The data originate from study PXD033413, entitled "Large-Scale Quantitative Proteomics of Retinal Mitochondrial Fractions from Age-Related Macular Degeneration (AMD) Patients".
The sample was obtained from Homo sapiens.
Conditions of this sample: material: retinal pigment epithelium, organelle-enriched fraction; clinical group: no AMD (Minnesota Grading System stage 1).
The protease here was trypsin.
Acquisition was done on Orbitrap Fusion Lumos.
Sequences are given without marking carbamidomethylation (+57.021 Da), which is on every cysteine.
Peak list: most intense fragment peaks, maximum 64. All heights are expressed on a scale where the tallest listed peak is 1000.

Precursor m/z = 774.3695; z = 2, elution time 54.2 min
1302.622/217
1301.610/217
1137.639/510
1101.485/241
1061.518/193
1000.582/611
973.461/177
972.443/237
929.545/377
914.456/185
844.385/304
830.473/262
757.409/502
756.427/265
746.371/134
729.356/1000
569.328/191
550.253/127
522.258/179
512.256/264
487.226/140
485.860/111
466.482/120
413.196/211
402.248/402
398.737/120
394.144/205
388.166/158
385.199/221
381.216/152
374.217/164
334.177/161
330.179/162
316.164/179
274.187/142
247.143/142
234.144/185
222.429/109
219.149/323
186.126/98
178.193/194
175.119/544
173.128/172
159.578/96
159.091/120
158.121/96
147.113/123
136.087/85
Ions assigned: 175.12: y1 +R | 374.22: y3 +AQ | 729.36: y6 +PEE | 844.39: y7 +D | 972.44: y8 +Q | 1101.49: y9 +E | 1301.61: y11 +SL | 247.14: b2 +VF | 334.18: b3 +S | 316.16: b3-H2O | 219.15: a2 | 1302.62: y11 isotope
Rank 1: VFSLEQDPEEAQR (confidence 0.99)
Elemental formula: C66H102N18O25 | Error: -1.2 ppm | Cleavages seen: 8 of 12 | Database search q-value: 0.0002 | Source protein: PH domain leucine-rich repeat-containing protein phosphatase 2 (PHLPP2, Q6ZVD8) | Protein positions: 917-929 | Protein's organism: Homo sapiens | Measured neutral mass: 1546.724 Da | Order taken from the database: V1-F2, P8-E10, A11-Q12